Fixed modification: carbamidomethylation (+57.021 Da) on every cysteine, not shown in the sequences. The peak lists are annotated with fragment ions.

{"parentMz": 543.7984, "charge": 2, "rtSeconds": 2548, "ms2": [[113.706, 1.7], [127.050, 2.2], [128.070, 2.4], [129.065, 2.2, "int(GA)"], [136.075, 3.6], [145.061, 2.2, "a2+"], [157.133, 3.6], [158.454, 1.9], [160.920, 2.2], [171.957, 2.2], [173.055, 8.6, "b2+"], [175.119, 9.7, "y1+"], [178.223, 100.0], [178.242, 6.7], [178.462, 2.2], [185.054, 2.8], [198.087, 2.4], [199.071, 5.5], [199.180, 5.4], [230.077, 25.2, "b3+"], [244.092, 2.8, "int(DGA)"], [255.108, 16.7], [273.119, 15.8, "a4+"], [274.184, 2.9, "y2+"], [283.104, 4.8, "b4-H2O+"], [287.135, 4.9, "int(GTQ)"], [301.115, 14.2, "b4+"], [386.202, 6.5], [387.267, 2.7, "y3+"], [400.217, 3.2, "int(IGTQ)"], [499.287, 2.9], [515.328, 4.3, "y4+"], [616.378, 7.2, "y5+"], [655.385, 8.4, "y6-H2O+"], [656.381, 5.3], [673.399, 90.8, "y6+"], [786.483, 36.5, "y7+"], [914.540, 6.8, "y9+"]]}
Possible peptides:
- GDGAIGTQLVR, confident, 99%
Formula: C45H79N15O16
Explained intensity: 59%
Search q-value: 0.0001

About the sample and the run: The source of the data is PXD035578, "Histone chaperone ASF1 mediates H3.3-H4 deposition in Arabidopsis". Sampled organism(s): Arabidopsis thaliana. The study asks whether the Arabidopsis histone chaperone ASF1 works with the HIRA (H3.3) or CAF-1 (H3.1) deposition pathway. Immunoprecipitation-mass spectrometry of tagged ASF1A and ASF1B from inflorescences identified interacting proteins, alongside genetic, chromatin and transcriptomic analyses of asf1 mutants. Experimental condition: strain: Col-0; method: IP-MS, 140 min gradient, Orbitrap. enzyme=trypsin. Note that fragmentation was by HCD.